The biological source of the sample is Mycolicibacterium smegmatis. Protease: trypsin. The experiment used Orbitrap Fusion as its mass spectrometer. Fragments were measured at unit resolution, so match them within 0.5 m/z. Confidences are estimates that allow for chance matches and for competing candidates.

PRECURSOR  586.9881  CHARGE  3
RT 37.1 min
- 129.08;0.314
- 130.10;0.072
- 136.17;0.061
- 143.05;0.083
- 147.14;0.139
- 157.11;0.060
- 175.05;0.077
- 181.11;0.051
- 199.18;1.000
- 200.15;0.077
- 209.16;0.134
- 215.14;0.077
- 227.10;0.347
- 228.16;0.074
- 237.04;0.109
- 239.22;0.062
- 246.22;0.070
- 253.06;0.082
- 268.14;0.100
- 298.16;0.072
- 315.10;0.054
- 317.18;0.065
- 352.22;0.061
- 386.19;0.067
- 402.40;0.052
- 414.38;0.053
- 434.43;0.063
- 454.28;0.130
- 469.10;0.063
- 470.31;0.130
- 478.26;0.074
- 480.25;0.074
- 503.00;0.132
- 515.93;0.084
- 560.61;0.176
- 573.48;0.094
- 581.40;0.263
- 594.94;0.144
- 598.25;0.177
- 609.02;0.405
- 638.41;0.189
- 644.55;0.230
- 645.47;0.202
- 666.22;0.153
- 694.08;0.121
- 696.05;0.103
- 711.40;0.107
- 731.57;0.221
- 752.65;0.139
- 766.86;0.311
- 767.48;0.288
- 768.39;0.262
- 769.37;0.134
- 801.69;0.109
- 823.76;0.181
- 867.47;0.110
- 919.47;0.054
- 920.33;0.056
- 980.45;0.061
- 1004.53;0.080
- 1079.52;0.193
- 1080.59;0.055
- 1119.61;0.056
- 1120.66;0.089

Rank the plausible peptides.
#1 LLAADGVDHVSAGVHAVK	99%

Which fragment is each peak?
m/z 199.18: a2+
m/z 227.10: b2+
m/z 129.08: y1-H2O+
m/z 766.86: y16++
m/z 644.55: b14-H2O++
m/z 731.57: y15++
m/z 638.41: y13++
m/z 823.76: y17++
m/z 560.61: y11++
m/z 594.94: b13-H2O++
m/z 147.14: y1+
m/z 209.16: b2-H2O+
m/z 503.00: y10++
m/z 454.28: y4+
m/z 867.47: y9+
m/z 696.05: y14++
m/z 1004.53: y10+
m/z 298.16: b3+
m/z 246.22: y2+
m/z 317.18: y3+
m/z 434.43: y9++
m/z 1119.61: y11+

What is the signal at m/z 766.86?
The m/z 766.86 peak is y16++, meaning the last 16 residues (AADGVDHVSAGVHAVK), charge 2+.